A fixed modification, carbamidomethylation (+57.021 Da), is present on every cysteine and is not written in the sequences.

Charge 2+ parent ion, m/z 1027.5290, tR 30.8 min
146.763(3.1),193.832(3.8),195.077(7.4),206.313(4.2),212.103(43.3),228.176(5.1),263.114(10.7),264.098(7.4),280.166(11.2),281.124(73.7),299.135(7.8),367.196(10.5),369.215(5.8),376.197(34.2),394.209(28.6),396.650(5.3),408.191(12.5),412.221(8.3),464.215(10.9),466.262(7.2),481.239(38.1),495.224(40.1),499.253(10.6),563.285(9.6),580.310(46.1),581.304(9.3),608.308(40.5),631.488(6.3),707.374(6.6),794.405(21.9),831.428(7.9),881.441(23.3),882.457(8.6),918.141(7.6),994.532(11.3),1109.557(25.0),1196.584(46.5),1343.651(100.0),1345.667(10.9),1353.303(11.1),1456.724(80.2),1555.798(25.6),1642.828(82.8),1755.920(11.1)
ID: NPSISVIFSDLSSVLSCTK (very high)
Modifications: only the fixed ones
Chemical formula: C89H148N22O31S
Calculated monoisotopic mass: 2053.0402 Da
Intensity explained: 81%
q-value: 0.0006
Source protein: Protein hydE (B0X41_05830, A0AB36KES8)
Location: 169-187
Species: Helicobacter pylori
Order taken from the database: N1-P2, C17-K19
Fragment assignments: b(2)-17 (195.077); b(2) (212.103); b(3)-18 (281.124); b(3) (299.135); b(4)-18 (394.209); y(3) (408.191); b(4) (412.221); b(5)-18 (481.239); y(4) (495.224); b(5) (499.253); b(6)-18 (580.310); y(5) (608.308); y(6) (707.374); y(7) (794.405); y(8) (881.441); y(9) (994.532); y(10) (1109.557); y(11) (1196.584); y(12) (1343.651); y(13) (1456.724); y(14) (1555.798); y(15) (1642.828); y(16) (1755.920)

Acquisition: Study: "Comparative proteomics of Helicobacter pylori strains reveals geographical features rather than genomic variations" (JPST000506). Experimental condition: organism: Helicobacter pylori. For digestion, trypsin was used.